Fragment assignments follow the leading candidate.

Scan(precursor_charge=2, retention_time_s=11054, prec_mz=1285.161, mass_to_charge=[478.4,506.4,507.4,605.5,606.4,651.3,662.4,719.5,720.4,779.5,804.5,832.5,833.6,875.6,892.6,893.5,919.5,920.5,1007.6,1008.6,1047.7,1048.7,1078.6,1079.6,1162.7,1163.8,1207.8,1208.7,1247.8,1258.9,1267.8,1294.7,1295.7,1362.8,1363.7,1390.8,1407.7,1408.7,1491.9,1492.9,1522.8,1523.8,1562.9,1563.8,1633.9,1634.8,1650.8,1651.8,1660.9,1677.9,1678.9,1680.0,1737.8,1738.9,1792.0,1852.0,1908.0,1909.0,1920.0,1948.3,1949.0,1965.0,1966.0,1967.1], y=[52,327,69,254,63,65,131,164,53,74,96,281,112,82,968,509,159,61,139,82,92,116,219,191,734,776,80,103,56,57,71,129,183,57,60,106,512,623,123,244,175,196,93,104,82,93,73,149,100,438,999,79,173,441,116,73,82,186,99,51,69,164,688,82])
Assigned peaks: y5 = 651.3, y6 = 779.5, y7 = 892.6, y8 = 1007.6, y9 = 1078.6, y10 = 1207.8, y11 = 1294.7, y12 = 1407.7, y13 = 1522.8, y14 = 1650.8, y15 = 1737.8, y17 = 1908.0, y18 = 1965.0, b2 = 506.4, b3 = 605.5, b4 = 662.4, b5 = 719.5, b6 = 832.5, b7 = 919.5, b8 = 1047.7, b9 = 1162.7, b11 = 1362.8, b12 = 1491.9, b13 = 1562.9, b14 = 1677.9, y7-NH3 = 875.6, y12-NH3 = 1390.8, b10-NH3 = 1258.9, b14-NH3 = 1660.9, a2 = 478.4, a6 = 804.5, a10 = 1247.8, b2+i = 507.4, b3+i = 606.4, b5+i = 720.4, b6+i = 833.6, y7+i = 893.5, b7+i = 920.5, y8+i = 1008.6, y9+i = 1079.6, b11+i = 1363.7, y13+i = 1523.8, b13+i = 1563.8
Assignment: [+229.1629]-LYVGGLSQDISEADLQNQFSR 99%
Molecular formula: C109[13C]4H178N29[15N]O38
Calculated mass: 2568.3023 Da
Explained intensity: 59%
Backbone bonds with an ion: 15 of 20
Protein: Nucleolar protein 8 (NOL8, Q76FK4)
Position in protein: 10-30
Organism: Homo sapiens
Measured neutral mass: 2568.307 Da
Residues the ladder does not order: L1-Y2, N17-R21

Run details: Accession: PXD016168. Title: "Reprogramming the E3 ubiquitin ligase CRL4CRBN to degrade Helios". Sample organism: Homo sapiens. Recorded for this sample: run type: fraction series; strain: Jurkat; material: cells; health: T-cell acute lymphoblastic leukemia cell line; time: 4 hours; tmt channels: vehicle (DMSO) x3, ALV1 1 µM, ALV2 1 µM; fraction: 24. Cleavage enzyme: trypsin. The instrument in this experiment was Orbitrap Fusion Lumos; ions were fragmented by CID. The fragment scans are low resolution (about ±0.5 m/z).